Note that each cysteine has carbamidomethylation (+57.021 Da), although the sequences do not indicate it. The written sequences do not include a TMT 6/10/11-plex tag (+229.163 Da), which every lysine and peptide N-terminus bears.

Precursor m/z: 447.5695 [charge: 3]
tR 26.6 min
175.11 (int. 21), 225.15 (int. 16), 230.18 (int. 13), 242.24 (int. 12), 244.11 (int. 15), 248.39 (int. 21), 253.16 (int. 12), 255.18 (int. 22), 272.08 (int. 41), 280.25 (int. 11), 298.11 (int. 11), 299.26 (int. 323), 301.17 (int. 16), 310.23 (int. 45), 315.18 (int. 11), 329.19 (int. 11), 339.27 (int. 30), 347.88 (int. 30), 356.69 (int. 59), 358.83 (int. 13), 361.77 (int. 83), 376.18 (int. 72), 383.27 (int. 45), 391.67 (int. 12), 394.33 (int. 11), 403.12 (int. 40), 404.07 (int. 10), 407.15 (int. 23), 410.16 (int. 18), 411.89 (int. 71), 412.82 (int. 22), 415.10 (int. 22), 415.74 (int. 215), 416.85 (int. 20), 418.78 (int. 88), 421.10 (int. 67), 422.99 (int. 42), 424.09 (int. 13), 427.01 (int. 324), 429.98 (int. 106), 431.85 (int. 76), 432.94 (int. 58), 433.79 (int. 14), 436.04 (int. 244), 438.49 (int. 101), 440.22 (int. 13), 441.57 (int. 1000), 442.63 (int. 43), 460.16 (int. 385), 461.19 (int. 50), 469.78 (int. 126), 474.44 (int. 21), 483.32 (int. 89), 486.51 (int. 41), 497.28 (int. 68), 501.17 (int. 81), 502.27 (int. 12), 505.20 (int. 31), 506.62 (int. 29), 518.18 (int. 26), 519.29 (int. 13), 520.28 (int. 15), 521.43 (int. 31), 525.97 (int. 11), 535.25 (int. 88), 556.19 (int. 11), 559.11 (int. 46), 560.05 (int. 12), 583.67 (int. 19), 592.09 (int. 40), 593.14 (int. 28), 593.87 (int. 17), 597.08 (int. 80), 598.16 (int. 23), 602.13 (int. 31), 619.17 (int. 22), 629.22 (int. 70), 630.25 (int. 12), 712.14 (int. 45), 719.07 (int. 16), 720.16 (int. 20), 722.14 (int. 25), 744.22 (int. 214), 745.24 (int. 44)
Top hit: VTAQDHGMPR 99%
Mods: only the fixed ones
Chemical formula: C53[13C]4H94N17[15N]O17S
Theoretical neutral mass: 1339.6870 Da
Error: -0.2 ppm
Protein match: Cadherin EGF LAG seven-pass G-type receptor 2 (Celsr2, Q9R0M0)
Residues: 259-268
Taxon: Mus musculus
Observed mass: 1339.687 Da
Labelled peaks: y2+ 272.08, y5++ 299.26, y3+ 403.12, y3+ isotope 404.07, y4+ 460.16, y4+ isotope 461.19, b7++ 469.78, b3+ 501.17, b3+ isotope 502.27, y9++ 506.62, b8++ 535.25, y5+ 597.08, y5+ isotope 598.16, b4+ 629.22, b4+ isotope 630.25, y6+ 712.14, b5+ 744.22, b5+ isotope 745.24

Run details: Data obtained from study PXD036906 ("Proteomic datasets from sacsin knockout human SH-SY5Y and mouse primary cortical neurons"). Species sampled: Mus musculus. Peptides were produced with trypsin as the protease. Fragmentation used: CID. Fragment tolerance: 0.5 m/z.